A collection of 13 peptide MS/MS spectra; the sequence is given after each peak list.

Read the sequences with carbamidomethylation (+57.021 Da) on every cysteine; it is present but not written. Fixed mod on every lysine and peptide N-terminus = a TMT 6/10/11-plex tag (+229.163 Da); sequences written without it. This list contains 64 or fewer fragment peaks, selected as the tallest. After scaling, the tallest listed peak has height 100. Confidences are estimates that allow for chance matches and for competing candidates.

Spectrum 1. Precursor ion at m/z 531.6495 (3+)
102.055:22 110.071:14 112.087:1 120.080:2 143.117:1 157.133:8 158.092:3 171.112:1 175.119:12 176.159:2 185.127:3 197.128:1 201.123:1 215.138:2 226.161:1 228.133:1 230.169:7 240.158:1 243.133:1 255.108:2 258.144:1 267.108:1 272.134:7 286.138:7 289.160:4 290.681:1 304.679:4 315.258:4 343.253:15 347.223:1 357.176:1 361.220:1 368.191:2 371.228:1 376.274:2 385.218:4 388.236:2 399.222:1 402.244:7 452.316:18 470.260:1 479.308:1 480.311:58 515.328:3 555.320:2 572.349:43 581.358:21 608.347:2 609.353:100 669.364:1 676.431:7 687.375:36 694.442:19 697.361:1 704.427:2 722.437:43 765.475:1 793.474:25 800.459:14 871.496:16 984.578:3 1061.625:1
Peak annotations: y1 175.119; y2 289.160; y3 402.244; y4 515.328; y5 572.349; y6 687.375; y7 800.459; y8 871.496; y9 984.578; b1 343.253; b2 480.311; b3 609.353; b4 722.437; b5 793.474; y1-NH3 158.092; y2-NH3 272.134; y3-NH3 385.218; y5-NH3 555.320; y6-H2O 669.364; b4-H2O 704.427; b5-H2O++ 388.236; a1 315.258; a2 452.316; a3 581.358; a4 694.442; a5 765.475; int. GL-CO 143.117; int. LA-CO 157.133; int. GL 171.112; int. LA 185.127; int. EL-CO 215.138; int. LN 228.133; int. EL 243.133; int. HE 267.108; int. IDG 286.138; int. AIDG 357.176; int. IDGL 399.222; imm E 102.055; imm H 110.071; imm R-NH3 112.087; tag ion 230.169
Putative peptide: LHELAIDGLLNR, probability 0.99
Modified residues: only the fixed ones
Molecular formula: C68[13C]4H122N19[15N]O20
Calculated monoisotopic mass: 1591.9249 Da
Intensity explained: 93%
Bonds covered: 11 of 11
Protein: GCF C-terminal domain-containing protein (NEMVEDRAFT_v1g168838, A7SC25)
Residues: 392-403

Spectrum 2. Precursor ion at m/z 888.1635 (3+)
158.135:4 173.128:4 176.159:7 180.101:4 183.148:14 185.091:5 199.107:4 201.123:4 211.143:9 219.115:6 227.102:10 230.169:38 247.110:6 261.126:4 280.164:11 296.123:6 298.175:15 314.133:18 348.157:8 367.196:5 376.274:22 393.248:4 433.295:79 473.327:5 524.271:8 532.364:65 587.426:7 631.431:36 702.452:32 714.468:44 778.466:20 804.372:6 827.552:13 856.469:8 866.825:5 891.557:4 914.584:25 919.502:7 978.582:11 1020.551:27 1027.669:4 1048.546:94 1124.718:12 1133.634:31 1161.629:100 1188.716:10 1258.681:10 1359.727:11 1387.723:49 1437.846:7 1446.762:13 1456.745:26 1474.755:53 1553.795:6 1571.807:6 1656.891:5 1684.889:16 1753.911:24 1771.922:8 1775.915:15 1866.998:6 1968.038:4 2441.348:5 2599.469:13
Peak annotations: y1 376.274; y2 433.295; y3 532.364; y4 631.431; y5 778.466; y6 891.557; y7 978.582; y9 1188.716; b1 587.426; b2 702.452; b4 919.502; b5 1048.546; b6 1161.629; b7 1258.681; b8 1387.723; b9 1474.755; b10 1571.807; b11 1684.889; b12 1771.922; y5-CH4SO 714.468; y6-CH4SO 827.552; y7-CH4SO 914.584; y8-CH4SO 1027.669; y9-CH4SO 1124.718; y12-CH4SO 1437.846; b9-H2O 1456.745; b10-H2O 1553.795; b12-H2O 1753.911; b13-H2O 1866.998; b14-CH4SO 1968.038; a5 1020.551; a6 1133.634; a8 1359.727; a9 1446.762; a11 1656.891; prec-CH4SO+++ 866.825; int. IS-CO 173.128; int. LP-CO 183.148; int. SP 185.091; int. PE-CO 199.107; int. IS 201.123; int. LP 211.143; int. M(ox)V-CO 219.115; int. PE 227.102; int. M(ox)V 247.110; int. IM(ox) 261.126; int. SPI-H2O 280.164; int. PES-H2O 296.123; int. SPI 298.175; int. PES 314.133; int. SIM(ox) 348.157; int. PESPI 524.271; tag ion 230.169
Putative peptide: KDGCELPESPISIM(ox)VVGK, probability 0.99
Modified residues: oxidation on M14
Molecular formula: C108[13C]12H203N24[15N]3O35S2
Calculated monoisotopic mass: 2661.4690 Da
Intensity explained: 93%
Bonds covered: 16 of 17
Protein: Calponin-homology (CH) domain-containing protein (NEMVEDRAFT_v1g239614, A7RNL3)
Residues: 2492-2509

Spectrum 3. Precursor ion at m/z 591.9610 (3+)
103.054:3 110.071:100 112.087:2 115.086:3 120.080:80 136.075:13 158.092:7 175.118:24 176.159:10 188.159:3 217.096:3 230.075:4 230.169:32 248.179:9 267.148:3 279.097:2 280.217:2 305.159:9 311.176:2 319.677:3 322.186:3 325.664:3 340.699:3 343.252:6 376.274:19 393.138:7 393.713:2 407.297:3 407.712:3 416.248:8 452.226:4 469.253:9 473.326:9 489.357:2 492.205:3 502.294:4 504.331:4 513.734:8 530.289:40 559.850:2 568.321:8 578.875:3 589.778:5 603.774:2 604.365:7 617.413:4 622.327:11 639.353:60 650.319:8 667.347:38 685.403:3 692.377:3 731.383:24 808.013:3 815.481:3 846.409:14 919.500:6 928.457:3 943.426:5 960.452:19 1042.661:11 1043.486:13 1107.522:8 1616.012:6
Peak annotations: y1 175.118; y2 322.186; y3 469.253; y4 568.321; y5 731.383; y6 846.409; y7 960.452; y8 1107.522; b1 416.248; b2 530.289; b3 667.347; b4++ 407.712; b5 928.457; b6 1043.486; b7++ 603.774; y1-NH3 158.092; y2-NH3 305.159; y3-NH3 452.226; y7-NH3 943.426; b3-NH3 650.319; b3-NH3++ 325.664; b6-NH3++ 513.734; a2 502.294; a3 639.353; int. ND 230.075; int. DY 279.097; int. NDY 393.138; int. NDYV 492.205; imm H 110.071; imm R-NH3 112.087; imm F 120.080; imm Y 136.075; tag ion 230.169
Putative peptide: WNHFNDYVFFR, probability 0.99
Modified residues: only the fixed ones
Molecular formula: C84[13C]4H113N20[15N]O19
Calculated monoisotopic mass: 1772.8626 Da
Intensity explained: 79%
Bonds covered: 10 of 10
Protein: BTB domain-containing protein (NEMVEDRAFT_v1g172541, A7SNM1)
Residues: 227-237

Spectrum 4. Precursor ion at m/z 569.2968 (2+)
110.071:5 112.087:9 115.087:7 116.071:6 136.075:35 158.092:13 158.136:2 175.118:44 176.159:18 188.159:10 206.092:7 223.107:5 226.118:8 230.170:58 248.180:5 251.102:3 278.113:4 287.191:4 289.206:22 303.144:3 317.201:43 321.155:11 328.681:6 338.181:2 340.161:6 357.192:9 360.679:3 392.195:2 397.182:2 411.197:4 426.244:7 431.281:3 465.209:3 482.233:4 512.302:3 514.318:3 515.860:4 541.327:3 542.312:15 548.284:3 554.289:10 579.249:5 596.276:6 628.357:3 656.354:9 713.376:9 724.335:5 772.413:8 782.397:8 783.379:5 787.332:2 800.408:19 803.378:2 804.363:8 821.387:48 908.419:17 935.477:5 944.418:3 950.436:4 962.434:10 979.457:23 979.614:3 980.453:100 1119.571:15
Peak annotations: y1 175.118; y2 338.181; y4 482.233; y5 596.276; y6 724.335; y7 821.387; y7++ 411.197; b1 317.201; b3 542.312; b4 656.354; b5 713.376; b6 800.408; y1-NH3 158.092; y2-NH3 321.155; y4-NH3 465.209; y5-NH3 579.249; y7-H2O 803.378; y7-NH3 804.363; b6-H2O 782.397; b6-NH3 783.379; a1 289.206; a3 514.318; a4 628.357; a6 772.413; int. SY-CO 223.107; int. PQ 226.118; int. SY 251.102; int. PQN 340.161; int. PQNG 397.182; imm R-NH3 112.087; imm Y 136.075; tag ion 230.170
Putative peptide: SPQNGSYR, probability 0.99
Modified residues: only the fixed ones
Molecular formula: C45[13C]4H77N14[15N]O16
Calculated monoisotopic mass: 1136.5777 Da
Intensity explained: 58%
Bonds covered: 7 of 7
Protein: Uncharacterized protein (NEMVEDRAFT_v1g246930, A7SRF9)
Residues: 475-482

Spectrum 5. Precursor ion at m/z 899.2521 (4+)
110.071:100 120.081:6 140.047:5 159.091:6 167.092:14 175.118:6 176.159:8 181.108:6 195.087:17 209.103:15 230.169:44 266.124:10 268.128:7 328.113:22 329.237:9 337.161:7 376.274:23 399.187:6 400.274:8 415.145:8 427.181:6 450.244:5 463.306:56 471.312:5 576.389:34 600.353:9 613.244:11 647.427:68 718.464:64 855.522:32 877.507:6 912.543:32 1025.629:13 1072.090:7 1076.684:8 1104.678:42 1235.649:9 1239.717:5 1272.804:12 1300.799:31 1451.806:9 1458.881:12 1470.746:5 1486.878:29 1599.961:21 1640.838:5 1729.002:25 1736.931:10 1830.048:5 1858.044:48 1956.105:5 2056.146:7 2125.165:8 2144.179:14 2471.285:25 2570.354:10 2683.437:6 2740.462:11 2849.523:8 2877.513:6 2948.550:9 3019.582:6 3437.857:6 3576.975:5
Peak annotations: y1 376.274; y2 463.306; y3 576.389; y4 647.427; y5 718.464; y6 855.522; y7 912.543; y8 1025.629; y10 1239.717; y12 1451.806; y15 1736.931; b2 400.274; b3 471.312; b4 600.353; b6 1104.678; b8 1300.799; b9 1486.878; b10 1599.961; b11 1729.002; b12 1858.044; b14 2056.146; b15++ 1072.090; b18++ 1235.649; b15-H2O 2125.165; a6 1076.684; a8 1272.804; a9 1458.881; a12 1830.048; int. GH-CO 167.092; int. HA-CO 181.108; int. GH 195.087; int. HA 209.103; int. GHA 266.124; int. PDD 328.113; int. GHAA 337.161; int. SPDD 415.145; int. PDDV 427.181; int. PTSPDD 613.244; imm H 110.071; imm F 120.081; imm W 159.091; tag ion 230.169
Putative peptide: GLAEFKPVWIEEPTSPDDVLGHAAISK, probability 0.99
Modified residues: only the fixed ones
Molecular formula: C157[13C]12H264N35[15N]3O47
Calculated monoisotopic mass: 3592.9750 Da
Intensity explained: 84%
Bonds covered: 21 of 26
Protein: Mitochondrial enolase superfamily member 1 (NEMVEDRAFT_v1g157829, A7RF96)
Residues: 263-289

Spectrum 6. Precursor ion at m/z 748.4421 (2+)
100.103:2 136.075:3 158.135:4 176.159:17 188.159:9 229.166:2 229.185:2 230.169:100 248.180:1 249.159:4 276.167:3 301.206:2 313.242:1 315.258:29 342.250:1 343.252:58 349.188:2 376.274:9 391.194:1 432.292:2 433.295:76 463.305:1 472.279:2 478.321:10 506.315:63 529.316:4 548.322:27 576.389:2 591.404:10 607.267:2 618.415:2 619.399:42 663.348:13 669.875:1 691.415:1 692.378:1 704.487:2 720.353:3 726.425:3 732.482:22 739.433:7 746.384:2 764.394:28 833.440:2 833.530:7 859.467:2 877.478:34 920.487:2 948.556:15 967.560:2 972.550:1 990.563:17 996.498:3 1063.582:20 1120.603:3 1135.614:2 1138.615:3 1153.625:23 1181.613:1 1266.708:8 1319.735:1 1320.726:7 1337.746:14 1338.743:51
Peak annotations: y1 376.274; y2 433.295; y3 548.322; y4 663.348; y5 764.394; y6 877.478; y7 990.563; y8 1153.625; b1 343.252; b2 506.315; b3 619.399; b4 732.482; b5 833.530; b6 948.556; b7 1063.582; b8 1120.603; y5-H2O 746.384; y6-H2O 859.467; y7-H2O 972.550; y8-H2O 1135.614; a1 315.258; a2 478.321; a3 591.404; a4 704.487; prec-H2O++ 739.433; imm Y 136.075; tag ion 230.169
Putative peptide: LYILTDDGK, probability 0.99
Modified residues: only the fixed ones
Molecular formula: C63[13C]8H116N12[15N]2O20
Calculated monoisotopic mass: 1494.8699 Da
Intensity explained: 79%
Bonds covered: 8 of 8
Protein: DUF985 domain-containing protein (NEMVEDRAFT_v1g192342, A7SQ90)
Residues: 80-88

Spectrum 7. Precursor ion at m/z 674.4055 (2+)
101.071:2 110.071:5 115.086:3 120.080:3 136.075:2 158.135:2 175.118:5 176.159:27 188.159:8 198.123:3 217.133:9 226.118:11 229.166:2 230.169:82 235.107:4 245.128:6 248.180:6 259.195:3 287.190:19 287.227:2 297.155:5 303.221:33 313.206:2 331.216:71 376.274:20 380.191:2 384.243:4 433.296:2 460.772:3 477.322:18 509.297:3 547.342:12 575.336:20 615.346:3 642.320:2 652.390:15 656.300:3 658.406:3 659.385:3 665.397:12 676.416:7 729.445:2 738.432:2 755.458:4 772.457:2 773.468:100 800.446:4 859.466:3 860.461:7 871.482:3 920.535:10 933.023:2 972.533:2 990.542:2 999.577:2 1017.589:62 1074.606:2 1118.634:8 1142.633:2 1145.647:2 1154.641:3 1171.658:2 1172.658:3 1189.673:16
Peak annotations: y1 376.274; y2 477.322; y4 676.416; y5 773.468; y6 920.535; y6++ 460.772; y7 1017.589; y7++ 509.297; b1 331.216; b3 575.336; b5 800.446; b6 871.482; b7 972.533; y4-H2O 658.406; y4-NH3 659.385; y5-H2O 755.458; y7-H2O 999.577; a1 303.221; a3 547.342; a5 772.457; prec-H2O++ 665.397; int. PQ-CO 198.123; int. PF-CO 217.133; int. PQ 226.118; int. PF 245.128; int. PQA 297.155; int. PFPQAT 642.320; imm Q 101.071; imm F 120.080; tag ion 230.169
Putative peptide: TPFPQATK, probability 0.99
Modified residues: only the fixed ones
Molecular formula: C57[13C]8H104N12[15N]2O16
Calculated monoisotopic mass: 1346.7964 Da
Intensity explained: 75%
Bonds covered: 7 of 7
Protein: Cilia- and flagella-associated protein 70 (NEMVEDRAFT_v1g158977, A7RI59)
Residues: 304-311

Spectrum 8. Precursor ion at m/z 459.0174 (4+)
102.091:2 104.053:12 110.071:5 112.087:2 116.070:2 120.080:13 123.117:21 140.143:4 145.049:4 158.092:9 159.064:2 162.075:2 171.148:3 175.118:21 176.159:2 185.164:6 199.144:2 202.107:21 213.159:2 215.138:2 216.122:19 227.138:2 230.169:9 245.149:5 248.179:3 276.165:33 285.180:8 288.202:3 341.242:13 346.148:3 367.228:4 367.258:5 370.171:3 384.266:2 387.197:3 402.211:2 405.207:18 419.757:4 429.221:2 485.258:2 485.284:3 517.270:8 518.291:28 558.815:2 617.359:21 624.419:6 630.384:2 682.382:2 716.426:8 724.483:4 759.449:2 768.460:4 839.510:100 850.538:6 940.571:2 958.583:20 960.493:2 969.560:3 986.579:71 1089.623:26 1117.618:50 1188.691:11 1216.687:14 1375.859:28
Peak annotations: y1 175.118; y2 276.165; y3 405.207; y4 518.291; y5 617.359; y6 716.426; b1 367.228; b2 724.483; b3 839.510; b4 986.579; b5 1117.618; b6 1216.687; y1-NH3 158.092; y3-H2O 387.197; b4-NH3 969.560; b4-NH3++ 485.284; a4 958.583; a5 1089.623; a6 1188.691; int. VV-CO 171.148; int. VI-CO 185.164; int. VV 199.144; int. VI 213.159; imm M 104.053; imm H 110.071; imm R-NH3 112.087; imm F 120.080; tag ion 230.169
Putative peptide: HKDFMVVIETR, probability 0.99
Modified residues: only the fixed ones
Molecular formula: C77[13C]8H139N19[15N]2O21S
Calculated monoisotopic mass: 1832.0384 Da
Intensity explained: 71%
Bonds covered: 10 of 10
Protein: Microtubule-actin cross-linking factor 1 (NEMVEDRAFT_v1g189121, A7SF35)
Residues: 542-552

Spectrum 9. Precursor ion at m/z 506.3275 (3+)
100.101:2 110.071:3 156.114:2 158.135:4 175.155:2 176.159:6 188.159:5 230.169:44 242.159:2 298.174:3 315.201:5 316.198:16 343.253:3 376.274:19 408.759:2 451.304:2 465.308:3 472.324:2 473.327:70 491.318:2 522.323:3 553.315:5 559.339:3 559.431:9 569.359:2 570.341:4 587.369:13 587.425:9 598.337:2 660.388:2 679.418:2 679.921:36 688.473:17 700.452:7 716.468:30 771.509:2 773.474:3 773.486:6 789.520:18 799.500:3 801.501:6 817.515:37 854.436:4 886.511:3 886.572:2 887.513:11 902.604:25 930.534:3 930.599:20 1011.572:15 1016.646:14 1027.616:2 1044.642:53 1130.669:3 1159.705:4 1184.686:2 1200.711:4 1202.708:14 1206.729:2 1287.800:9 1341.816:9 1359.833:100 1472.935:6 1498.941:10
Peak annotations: y1 376.274; y2 473.327; y3 587.369; y4 700.452; y5 801.501; y6 930.534; b1 587.425; b2 716.468; b3 817.515; b4 930.599; b5 1044.642; y3-H2O 569.359; y3-NH3 570.341; b3-H2O 799.500; b5-NH3 1027.616; a1 559.431; a2 688.473; a3 789.520; a4 902.604; a5 1016.646; tag ion 230.169
Putative peptide: KETLNPK, probability 0.99
Modified residues: only the fixed ones
Molecular formula: C60[13C]12H124N13[15N]3O18
Calculated monoisotopic mass: 1515.9593 Da
Intensity explained: 55%
Bonds covered: 6 of 6

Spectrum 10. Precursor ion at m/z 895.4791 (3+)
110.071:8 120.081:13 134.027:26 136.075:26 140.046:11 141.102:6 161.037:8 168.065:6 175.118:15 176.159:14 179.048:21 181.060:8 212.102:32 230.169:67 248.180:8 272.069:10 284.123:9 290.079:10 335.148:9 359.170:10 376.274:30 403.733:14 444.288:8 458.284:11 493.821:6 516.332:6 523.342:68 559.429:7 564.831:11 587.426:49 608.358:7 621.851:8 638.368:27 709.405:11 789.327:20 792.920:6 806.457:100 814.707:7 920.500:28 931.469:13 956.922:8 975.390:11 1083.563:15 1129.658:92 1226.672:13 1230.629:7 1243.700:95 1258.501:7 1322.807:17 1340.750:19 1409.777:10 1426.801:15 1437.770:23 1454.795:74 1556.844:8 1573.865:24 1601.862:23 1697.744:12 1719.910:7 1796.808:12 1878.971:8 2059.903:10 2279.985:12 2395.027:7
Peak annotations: y1 376.274; y2 523.342; y3 638.368; y4 709.405; y5 806.457; y5++ 403.733; y6 920.500; y7 1083.563; y8 1230.629; b1 587.426; b5++ 458.284; b7 1129.658; b8 1243.700; b9 1340.750; b10 1454.795; b11 1601.862; b13 1878.971; b8-NH3 1226.672; b10-NH3 1437.770; b11-NH3++ 792.920; b13-NH3++ 931.469; a1 559.429; a10 1426.801; a11 1573.865; int. NP 212.102; int. PAD 284.123; int. PNF 359.170; imm F 120.081; imm Y 136.075; tag ion 230.169
Putative peptide: KPGSSVDNPNFYNPADFK, probability 0.99
Modified residues: only the fixed ones
Molecular formula: C114[13C]12H189N26[15N]3O35
Calculated monoisotopic mass: 2683.4215 Da
Intensity explained: 72%
Bonds covered: 13 of 17
Protein: DM10 domain-containing protein (NEMVEDRAFT_v1g192627, A7SR82)
Residues: 468-485

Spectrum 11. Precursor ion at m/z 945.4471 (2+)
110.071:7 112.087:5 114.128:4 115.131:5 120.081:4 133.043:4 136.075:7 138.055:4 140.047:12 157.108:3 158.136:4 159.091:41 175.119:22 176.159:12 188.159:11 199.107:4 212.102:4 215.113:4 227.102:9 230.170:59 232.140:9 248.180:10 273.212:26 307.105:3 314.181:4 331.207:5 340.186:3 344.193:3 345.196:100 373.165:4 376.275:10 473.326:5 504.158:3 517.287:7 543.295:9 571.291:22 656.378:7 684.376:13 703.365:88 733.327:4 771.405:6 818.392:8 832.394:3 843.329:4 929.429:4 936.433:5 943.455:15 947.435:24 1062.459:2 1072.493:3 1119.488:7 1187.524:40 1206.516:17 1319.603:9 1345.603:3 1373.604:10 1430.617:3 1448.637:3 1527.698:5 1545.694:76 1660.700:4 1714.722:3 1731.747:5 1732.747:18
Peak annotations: y1 175.119; y2 232.140; y3 331.207; y4 517.287; y5 703.365; y6 818.392; y7 947.435; y8 1062.459; y9 1119.488; y10 1206.516; y11 1319.603; y12 1448.637; y13 1545.694; b1 345.196; b3 571.291; b4 684.376; b5 771.405; b7 943.455; b8 1072.493; b9 1187.524; b10 1373.604; y1-H2O 157.108; y2-NH3 215.113; y3-NH3 314.181; y7-H2O 929.429; y12-H2O 1430.617; a3 543.295; a4 656.378; a10 1345.603; prec-H2O++ 936.433; int. PE-CO 199.107; int. PE 227.102; int. PEI 340.186; int. WW 373.165; imm R-NH3 112.087; imm W 159.091; tag ion 230.170
Putative peptide: DPEISGDEDWWVGR, probability 0.99
Modified residues: only the fixed ones
Molecular formula: C81[13C]4H121N20[15N]O28
Calculated monoisotopic mass: 1888.8794 Da
Intensity explained: 78%
Bonds covered: 13 of 13
Protein: mitogen-activated protein kinase kinase kinase (NEMVEDRAFT_v1g11279, A7SIN7)
Residues: 27-40

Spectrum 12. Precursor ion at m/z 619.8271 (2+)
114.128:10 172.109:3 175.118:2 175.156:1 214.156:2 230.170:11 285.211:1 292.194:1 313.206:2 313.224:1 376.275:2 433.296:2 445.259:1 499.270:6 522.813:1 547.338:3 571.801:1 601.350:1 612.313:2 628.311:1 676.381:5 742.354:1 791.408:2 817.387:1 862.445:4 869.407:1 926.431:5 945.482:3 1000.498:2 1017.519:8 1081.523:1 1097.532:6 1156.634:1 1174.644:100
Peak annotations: y1 376.275; y2 433.296; y3 547.338; y4 676.381; y5 791.408; y6 862.445; b3-CH4SO 499.270; b4-CH4SO 628.311; b5-CH4SO 742.354; tag ion 230.170
Putative peptide: M(ox)ADENGK, probability 0.90
Modified residues: oxidation on M1
Molecular formula: C45[13C]8H89N11[15N]2O18S
Calculated monoisotopic mass: 1237.6378 Da
Intensity explained: 19%
Bonds covered: 6 of 6
Protein: Citrate transport protein (NEMVEDRAFT_v1g237474, A7SSE4)
Residues: 127-133

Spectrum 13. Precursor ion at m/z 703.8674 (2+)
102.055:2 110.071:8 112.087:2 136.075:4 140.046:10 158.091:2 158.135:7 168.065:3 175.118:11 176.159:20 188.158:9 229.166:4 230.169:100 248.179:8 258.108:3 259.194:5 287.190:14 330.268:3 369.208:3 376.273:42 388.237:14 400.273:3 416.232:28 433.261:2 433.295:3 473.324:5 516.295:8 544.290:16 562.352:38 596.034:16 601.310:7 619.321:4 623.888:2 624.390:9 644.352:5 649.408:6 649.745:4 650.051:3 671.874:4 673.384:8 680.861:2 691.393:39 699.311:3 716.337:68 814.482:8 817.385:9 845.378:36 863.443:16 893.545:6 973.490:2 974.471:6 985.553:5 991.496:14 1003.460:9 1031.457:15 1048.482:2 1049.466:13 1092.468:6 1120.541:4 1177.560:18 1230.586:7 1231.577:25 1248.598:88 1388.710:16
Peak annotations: y1 376.273; y2 562.352; y3 691.393; y5 863.443; y6 991.496; y7 1120.541; b1 287.190; b2 416.232; b3 544.290; b4 601.310; b5 716.337; b6 845.378; b7 1031.457; y3-H2O 673.384; y6-H2O 973.490; y6-NH3 974.471; b5-NH3 699.311; a1 259.194; a2 388.237; a3 516.295; a6 817.385; a7 1003.460; int. EQ 258.108; imm E 102.055; tag ion 230.169
Putative peptide: GEQGDEWK, probability 0.99
Modified residues: only the fixed ones
Molecular formula: C56[13C]8H97N13[15N]2O20
Calculated monoisotopic mass: 1405.7243 Da
Intensity explained: 59%
Bonds covered: 7 of 7
Protein: MAM domain-containing protein (NEMVEDRAFT_v1g110659, A7SA59)
Residues: 41-48

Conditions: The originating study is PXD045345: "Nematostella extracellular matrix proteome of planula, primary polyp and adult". Sample organism: Nematostella vectensis. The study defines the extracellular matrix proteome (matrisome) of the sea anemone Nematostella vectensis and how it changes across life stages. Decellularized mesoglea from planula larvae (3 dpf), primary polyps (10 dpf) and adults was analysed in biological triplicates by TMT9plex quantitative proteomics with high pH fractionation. For digestion, trypsin was used. Which instrument? Q Exactive.